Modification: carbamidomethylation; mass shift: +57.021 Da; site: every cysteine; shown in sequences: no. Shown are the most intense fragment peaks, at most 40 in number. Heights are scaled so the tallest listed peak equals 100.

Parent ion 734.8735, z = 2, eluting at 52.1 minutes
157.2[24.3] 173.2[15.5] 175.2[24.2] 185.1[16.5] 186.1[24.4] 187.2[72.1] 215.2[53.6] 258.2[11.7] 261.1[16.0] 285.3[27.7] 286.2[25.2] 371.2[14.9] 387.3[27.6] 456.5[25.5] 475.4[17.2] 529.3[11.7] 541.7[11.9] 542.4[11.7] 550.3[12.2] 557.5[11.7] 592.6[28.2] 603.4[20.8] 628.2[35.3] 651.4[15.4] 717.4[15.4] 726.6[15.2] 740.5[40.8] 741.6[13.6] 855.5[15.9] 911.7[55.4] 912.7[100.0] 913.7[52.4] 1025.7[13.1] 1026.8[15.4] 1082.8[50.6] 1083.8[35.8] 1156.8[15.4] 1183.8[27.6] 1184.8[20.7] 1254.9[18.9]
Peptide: DVATGLGDHSELVR - very strong, 99%
Monoisotopic mass: 1467.7318 Da | Share of listed intensity explained: 67% | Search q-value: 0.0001 | Organism: Deinococcus radiodurans | Neutral mass: 1467.732 Da | Residues whose order the peaks leave open: D1-V2, S10-V13
Peak annotations:
- y1, 175.2
- y5, 603.4
- y6, 740.5
- y7, 855.5
- y8, 912.7
- y9, 1025.7
- y10, 1082.8
- y11, 1183.8
- y11^2, 592.6
- y12, 1254.9
- y12^2, 628.2
- b2, 215.2
- b6, 557.5
- y1-H2O, 157.2
- a2, 187.2
- a3, 258.2
- a6, 529.3
- b4 or y3, 387.3
- y6+i, 741.6
- y8+i, 913.7
- y10+i, 1083.8
- y11+i, 1184.8

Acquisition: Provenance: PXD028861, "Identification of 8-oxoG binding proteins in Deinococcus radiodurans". The analysed material came from Deinococcus radiodurans R1 = ATCC 13939 = DSM 20539. Recorded for this sample: strain: R1 (ATCC 13939); material: whole-cell lysate; genotype: wild type; treatment: 8-oxoG-modified RNA bait; medium: TGY; time: harvested at OD600 0.8; extract: RNA affinity pull-down eluate. The sample was digested using trypsin. Fragmentation method: HCD. Fragments were measured at unit resolution, so match them within 0.5 m/z.